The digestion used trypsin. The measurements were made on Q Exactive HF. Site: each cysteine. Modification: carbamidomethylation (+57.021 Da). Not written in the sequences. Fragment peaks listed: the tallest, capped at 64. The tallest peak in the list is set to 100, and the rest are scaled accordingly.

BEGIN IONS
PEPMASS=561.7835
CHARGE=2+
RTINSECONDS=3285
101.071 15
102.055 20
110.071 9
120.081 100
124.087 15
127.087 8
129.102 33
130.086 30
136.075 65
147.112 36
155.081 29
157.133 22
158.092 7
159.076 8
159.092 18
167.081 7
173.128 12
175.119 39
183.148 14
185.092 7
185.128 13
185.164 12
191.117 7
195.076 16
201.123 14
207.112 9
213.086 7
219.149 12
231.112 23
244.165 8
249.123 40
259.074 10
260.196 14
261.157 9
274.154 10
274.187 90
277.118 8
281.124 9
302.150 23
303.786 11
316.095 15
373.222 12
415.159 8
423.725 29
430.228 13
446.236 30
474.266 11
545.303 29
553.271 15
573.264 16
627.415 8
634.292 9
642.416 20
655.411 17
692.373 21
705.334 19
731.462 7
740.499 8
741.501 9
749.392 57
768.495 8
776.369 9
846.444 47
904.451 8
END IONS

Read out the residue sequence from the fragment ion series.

Precursor: m/z 561.7835; charge: 2+; neutral mass: 1121.552 Da.

y ladder as read from the C-terminus, with water plus a proton (19.018) as the base:
y1 175.119: +156.101 = R
y2 274.187: +99.068 = V
y4 446.236: +172.049 = a gap, perhaps D + G
y5 545.303: +99.067 = V
y6 692.373: +147.070 = F
y7 749.392: +57.019 = G
y8 846.444: +97.052 = P
The last y ion falls 276.12 short of MH+, which corresponds to a gap, perhaps E + F

Together the steps give <gap 276.12>PGFV<gap 172.049>VR, with each open stretch written as its mass.

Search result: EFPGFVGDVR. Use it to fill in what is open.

Gap 276.12 -> EF (276.111)
Gap 172.049 -> GD (172.048)
Calculated mass 1121.551 Da; observed 1121.552 Da.

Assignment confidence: confident, 99%
Peak assignments:
175.119: y_1
274.187: y_2
446.236: y_4
545.303: y_5
692.373: y_6
749.392: y_7
846.444: y_8
423.725: y_8++
277.118: b_2
158.092: y_1-NH3
102.055: a_1
249.123: a_2
553.271: precursor-NH3++
127.087: internal-PG-CO
155.081: internal-PG
302.150: internal-FPG
573.264: internal-PGFVGD
120.081: Imm-F
Probable second peptide in the scan: THGVSAINEAACDIAR (3+), giving y_4 474.266, y_5 634.292, y_6 705.334, y_7 776.369